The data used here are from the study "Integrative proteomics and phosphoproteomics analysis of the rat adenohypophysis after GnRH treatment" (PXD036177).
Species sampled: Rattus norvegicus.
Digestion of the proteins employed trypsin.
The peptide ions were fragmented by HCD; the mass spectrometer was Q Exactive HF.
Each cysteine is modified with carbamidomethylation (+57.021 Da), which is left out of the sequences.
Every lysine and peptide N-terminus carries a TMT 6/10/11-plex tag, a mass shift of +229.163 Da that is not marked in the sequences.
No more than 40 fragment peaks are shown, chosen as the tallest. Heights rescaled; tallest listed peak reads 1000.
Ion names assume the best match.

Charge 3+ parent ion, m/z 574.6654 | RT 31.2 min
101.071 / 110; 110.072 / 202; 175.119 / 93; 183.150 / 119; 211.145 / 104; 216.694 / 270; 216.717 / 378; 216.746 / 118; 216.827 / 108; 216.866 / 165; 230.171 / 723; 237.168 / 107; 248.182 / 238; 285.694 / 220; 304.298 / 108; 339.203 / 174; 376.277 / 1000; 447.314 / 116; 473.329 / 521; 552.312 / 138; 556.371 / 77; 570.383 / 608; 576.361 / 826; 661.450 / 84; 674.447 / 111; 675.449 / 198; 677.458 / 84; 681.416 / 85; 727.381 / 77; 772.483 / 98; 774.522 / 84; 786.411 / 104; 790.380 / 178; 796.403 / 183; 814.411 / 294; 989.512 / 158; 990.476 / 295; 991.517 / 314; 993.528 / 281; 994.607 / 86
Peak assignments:
y1 +K: 376.277
y2 +P: 473.329
y2^2: 237.168
y3 +P: 570.383
y3^2: 285.694
b5: 727.381
b6 +S: 814.411
y4-17: 681.416
b6-18: 796.403
internal PLQ: 339.203
imm Q: 101.071
tag ion: 230.171
Plausible peptides: {"EPPSSSPLQPPK": "90%"}
Monoisotopic mass: 1720.9765 Da
Error: -1.3 ppm
Backbone bonds with an ion: 5 of 11
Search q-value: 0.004
Protein match: La ribonucleoprotein 4B (Larp4b, A0A8I6AUI4)
Precursor neutral mass: 1720.974 Da
Residues the ladder does not order: E1-S5, P7-Q9